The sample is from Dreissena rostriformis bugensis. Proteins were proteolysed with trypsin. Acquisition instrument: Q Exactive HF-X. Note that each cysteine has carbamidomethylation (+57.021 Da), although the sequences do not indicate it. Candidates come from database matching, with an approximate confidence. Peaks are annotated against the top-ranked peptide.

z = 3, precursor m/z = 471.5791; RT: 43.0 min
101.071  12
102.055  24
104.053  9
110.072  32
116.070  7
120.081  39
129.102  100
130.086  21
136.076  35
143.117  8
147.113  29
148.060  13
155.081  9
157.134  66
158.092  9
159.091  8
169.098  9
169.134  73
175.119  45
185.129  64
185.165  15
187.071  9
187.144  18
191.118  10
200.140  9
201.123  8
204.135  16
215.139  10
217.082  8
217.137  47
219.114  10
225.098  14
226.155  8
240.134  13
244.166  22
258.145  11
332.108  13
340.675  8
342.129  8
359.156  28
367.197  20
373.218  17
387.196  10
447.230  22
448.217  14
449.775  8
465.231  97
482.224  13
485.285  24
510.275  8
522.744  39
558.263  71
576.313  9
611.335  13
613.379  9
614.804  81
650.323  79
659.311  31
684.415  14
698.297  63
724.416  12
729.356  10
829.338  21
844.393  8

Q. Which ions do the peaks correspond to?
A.
- 157.134: a2
- 158.092: y1-17
- 175.119: y1
- 185.129: b2
- 447.230: y4
- 465.231: y9^2+
- 522.744: y10^2+
- 558.263: y11^2+
- 614.804: y12^2+
- 650.323: y13^2+
- 659.311: y6

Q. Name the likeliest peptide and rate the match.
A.
* IALADGGRPDNTGR: very high

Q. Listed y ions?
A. y1, y4, y6, y9, y10, y11, y12 and y13.

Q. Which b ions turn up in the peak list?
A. b2.